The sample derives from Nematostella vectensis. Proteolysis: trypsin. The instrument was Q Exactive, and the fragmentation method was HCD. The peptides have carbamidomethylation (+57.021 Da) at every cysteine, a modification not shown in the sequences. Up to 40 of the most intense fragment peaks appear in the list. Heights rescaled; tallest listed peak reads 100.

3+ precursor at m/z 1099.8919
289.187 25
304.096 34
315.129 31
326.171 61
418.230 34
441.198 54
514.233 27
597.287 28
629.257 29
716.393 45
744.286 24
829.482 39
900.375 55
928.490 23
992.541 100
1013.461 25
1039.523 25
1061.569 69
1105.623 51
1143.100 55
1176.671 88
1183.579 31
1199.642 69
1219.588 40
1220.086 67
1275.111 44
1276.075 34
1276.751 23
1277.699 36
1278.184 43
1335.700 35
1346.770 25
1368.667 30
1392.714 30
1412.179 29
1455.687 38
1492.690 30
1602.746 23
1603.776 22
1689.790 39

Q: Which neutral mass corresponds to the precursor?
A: A neutral mass of 3296.654 Da follows from (m/z − 1.00728) × 3.

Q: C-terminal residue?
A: The residue is lysine (K).

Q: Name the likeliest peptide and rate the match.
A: MGDPLDDGVIYGPLHNEQAVAIYLNAIEAAK - 0.99

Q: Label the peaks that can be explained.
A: 289.187 = y3+, 304.096 = b3+, 326.171 = DPL internal, 418.230 = y4+, 441.198 = DPLD internal, 514.233 = b5+, 597.287 = PLDDGV internal, 629.257 = b6+, 716.393 = y7+, 744.286 = b7+, 829.482 = y8+, 900.375 = b9+, 992.541 = y9+, 1013.461 = b10+, 1061.569 = y20++, 1105.623 = y10+, 1143.100 = y21++, 1176.671 = y11+, 1199.642 = y22++, 1277.699 = y24++, 1346.770 = y13+, 1392.714 = y26++

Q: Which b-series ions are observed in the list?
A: b3, b5, b6, b7, b9 and b10.

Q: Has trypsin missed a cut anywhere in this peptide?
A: No site was missed.

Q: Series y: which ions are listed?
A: y3, y4, y7, y8, y9, y10, y11, y13, y20, y21, y22, y24 and y26.

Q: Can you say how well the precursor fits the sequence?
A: We calculate m/z 1099.8869, so the error is +4.6 ppm.